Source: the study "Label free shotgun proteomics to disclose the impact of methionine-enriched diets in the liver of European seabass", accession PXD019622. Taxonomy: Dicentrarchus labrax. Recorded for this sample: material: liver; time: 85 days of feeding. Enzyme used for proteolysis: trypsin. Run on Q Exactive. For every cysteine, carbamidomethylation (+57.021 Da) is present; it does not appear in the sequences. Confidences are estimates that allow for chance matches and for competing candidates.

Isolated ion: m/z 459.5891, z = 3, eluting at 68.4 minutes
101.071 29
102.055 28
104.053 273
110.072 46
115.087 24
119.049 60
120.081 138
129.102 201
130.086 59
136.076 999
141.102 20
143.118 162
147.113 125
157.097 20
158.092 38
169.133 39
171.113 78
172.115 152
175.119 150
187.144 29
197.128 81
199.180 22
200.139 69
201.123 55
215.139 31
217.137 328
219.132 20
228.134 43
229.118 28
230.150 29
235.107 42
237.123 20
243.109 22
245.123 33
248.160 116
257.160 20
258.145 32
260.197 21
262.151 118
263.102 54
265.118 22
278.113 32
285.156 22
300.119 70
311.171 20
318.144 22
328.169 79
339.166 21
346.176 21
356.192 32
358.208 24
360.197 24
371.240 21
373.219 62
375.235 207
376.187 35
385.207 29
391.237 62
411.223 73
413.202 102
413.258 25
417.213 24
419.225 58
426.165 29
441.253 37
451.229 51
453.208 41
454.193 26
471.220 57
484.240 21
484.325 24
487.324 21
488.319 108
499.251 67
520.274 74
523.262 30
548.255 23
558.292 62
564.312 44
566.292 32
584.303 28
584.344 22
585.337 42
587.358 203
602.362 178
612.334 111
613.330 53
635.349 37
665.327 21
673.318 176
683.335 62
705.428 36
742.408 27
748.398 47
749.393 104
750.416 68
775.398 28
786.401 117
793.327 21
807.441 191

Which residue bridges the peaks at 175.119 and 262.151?
The difference is 87.032, which corresponds to serine (S), residue mass 87.032.

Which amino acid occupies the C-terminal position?
Arginine, written R.

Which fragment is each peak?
[(136.08, "immonium Y"), (375.24, "y3"), (602.36, "y5"), (175.12, "y1"), (262.15, "y2"), (612.33, "b6"), (488.32, "y4"), (413.20, "internal PSDL"), (300.12, "internal PSD"), (200.14, "b2"), (499.25, "b5"), (748.40, "y6-NH3"), (585.34, "y5-NH3"), (158.09, "y1-NH3"), (245.12, "y2-NH3"), (775.40, "b7"), (358.21, "y3-NH3"), (584.34, "a6")]

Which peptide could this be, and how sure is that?
KAPSDLYNIISR
Assignment confidence: 99%
Another precursor seems to contribute: QNIDILYTGSQK (3+, m/z 460.58): y1 147.11, b2 243.11, b3 356.19, y4 419.23, b4 471.22, y5 520.27, b5 584.30, y6 683.34